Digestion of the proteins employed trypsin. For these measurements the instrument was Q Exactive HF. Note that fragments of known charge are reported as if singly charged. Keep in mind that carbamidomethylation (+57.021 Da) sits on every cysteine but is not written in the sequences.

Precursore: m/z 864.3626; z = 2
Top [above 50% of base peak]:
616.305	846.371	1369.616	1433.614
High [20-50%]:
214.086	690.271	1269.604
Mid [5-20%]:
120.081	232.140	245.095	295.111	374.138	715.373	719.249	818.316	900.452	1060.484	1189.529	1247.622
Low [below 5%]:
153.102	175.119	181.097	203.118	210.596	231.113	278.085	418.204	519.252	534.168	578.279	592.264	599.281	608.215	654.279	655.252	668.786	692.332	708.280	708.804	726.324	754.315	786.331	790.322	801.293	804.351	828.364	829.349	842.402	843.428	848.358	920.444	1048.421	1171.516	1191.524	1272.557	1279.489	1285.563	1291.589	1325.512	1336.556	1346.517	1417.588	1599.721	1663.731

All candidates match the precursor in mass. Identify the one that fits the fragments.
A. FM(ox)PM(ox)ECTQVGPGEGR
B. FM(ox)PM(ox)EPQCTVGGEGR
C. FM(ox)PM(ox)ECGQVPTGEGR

Option C. Counting the matched b and y ions gives 10 for A, 9 for B and 14 for C.

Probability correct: 99%
Peaks accounted for:
m/z 120.081: imm(F)
m/z 175.119: y1
m/z 231.113: b2-CH4SO
m/z 232.140: y2
m/z 245.095: int M(ox)P
m/z 295.111: b2
m/z 374.138: int PM(ox)E
m/z 418.204: y4
m/z 519.252: y5
m/z 534.168: int PM(ox)EC
m/z 599.281: y6-NH3
m/z 616.305: y6
m/z 668.786: y12²⁺
m/z 708.804: y13-NH3²⁺
m/z 715.373: y7
m/z 719.249: int PM(ox)ECGQ
m/z 843.428: y8
m/z 900.452: y9
m/z 1048.421: b9-CH4SO
m/z 1060.484: y10
m/z 1171.516: y11-H2O
m/z 1189.529: y11
m/z 1272.557: y12-CH4SO
m/z 1336.556: y12
m/z 1369.616: y13-CH4SO
m/z 1433.614: y13